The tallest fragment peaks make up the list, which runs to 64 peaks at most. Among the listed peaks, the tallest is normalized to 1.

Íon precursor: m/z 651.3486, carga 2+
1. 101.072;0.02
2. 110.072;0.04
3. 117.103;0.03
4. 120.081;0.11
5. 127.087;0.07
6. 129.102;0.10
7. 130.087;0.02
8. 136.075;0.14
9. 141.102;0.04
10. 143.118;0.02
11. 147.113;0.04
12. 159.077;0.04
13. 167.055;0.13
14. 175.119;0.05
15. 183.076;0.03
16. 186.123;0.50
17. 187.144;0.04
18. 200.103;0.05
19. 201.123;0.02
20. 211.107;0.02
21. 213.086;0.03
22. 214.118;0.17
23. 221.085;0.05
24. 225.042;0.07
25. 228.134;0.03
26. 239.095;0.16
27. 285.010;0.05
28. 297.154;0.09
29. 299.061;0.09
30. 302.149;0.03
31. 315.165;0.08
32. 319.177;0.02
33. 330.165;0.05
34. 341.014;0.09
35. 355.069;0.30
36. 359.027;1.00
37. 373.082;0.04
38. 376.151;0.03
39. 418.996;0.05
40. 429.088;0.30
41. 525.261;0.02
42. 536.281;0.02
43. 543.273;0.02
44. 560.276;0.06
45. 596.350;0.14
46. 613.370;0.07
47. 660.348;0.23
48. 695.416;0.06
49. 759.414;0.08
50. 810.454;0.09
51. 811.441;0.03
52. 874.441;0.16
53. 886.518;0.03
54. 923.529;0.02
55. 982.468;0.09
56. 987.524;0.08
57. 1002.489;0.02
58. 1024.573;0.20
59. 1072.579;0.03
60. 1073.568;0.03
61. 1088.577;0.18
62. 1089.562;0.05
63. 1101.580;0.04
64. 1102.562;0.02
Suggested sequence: (+57.02)-GVTIDVPAM(+15.99)VAR [65%]
Measured neutral mass: 1300.683 Da
Interpreted peaks: 175.12 y1+, 186.12 a2+, 214.12 b2+, 297.15 b3-H2O+, 315.17 b3+, 330.17 TID internal, 525.26 b5-H2O+, 536.28 y10-NH3++, 543.27 b5+, 596.35 y6-CH4SO+, 660.35 y6+, 695.42 y7-CH4SO+, 759.41 y7+, 874.44 y8+, 923.53 y9-CH4SO+, 987.52 y9+, 1024.57 y10-CH4SO+, 1088.58 y10+

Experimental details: Sample species: Pseudomonas aeruginosa BWHPSA046. Lysate (1 mg/mL) incubated with CyC32yne 200 µM or DMSO overnight; click reaction with desthiobiotin-PEG3-azide; acetone precipitation; streptavidin enrichment; in-gel trypsin digestion; nanoLC-MS/MS on Q Exactive Plus (HCD). Conditions of this sample: strain: PAO1; material: total cell lysate; extract: streptavidin enrichment of desthiobiotin-clicked proteins. Digestion protease: trypsin. The mass spectrometer used for acquisition was Q Exactive Plus. Fragment peaks have been charge-reduced to 1+ wherever their charge could be determined.